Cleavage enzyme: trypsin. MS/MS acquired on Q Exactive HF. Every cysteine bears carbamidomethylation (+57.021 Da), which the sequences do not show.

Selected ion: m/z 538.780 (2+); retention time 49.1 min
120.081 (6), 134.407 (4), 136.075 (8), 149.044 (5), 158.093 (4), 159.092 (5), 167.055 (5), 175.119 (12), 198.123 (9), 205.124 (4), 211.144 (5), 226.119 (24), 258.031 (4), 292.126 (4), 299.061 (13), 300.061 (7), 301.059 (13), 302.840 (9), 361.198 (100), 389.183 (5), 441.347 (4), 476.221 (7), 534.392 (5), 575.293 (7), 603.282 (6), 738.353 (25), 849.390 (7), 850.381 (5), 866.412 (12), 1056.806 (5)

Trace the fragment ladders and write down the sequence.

The 2+ precursor ion, m/z 538.780, has neutral mass 1075.545 Da.

The y ions, taken from the C-terminus, build up from water plus a proton (19.018):
y1 175.119: +156.101 = R
y2 361.198: +186.079 = W
y3 476.221: +115.023 = D
y4 575.293: +99.072 = V
y5 738.353: +163.060 = Y
y6 866.412: +128.059 = Q
Interval from the last y ion to the full peptide (MH+): 210.14 = a gap that fits L/I + P (order open)

Result: [210.14]QYVDWR, incomplete where a mass is shown.

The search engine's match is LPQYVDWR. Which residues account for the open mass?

The gap of 210.14 is LP, calculated 210.137.
Calculated mass 1075.545 Da; observed 1075.545 Da.

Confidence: very high, 99%
Annotation: [(175.119, "y(1)"), (361.198, "y(2)"), (476.221, "y(3)"), (575.293, "y(4)"), (738.353, "y(5)"), (866.412, "y(6)"), (211.144, "b(2)"), (158.093, "y(1)-NH3"), (849.390, "y(6)-NH3"), (198.123, "internal-PQ-CO"), (226.119, "internal-PQ"), (292.126, "internal-QY"), (389.183, "internal-PQY"), (136.075, "immonium Y"), (159.092, "immonium W")]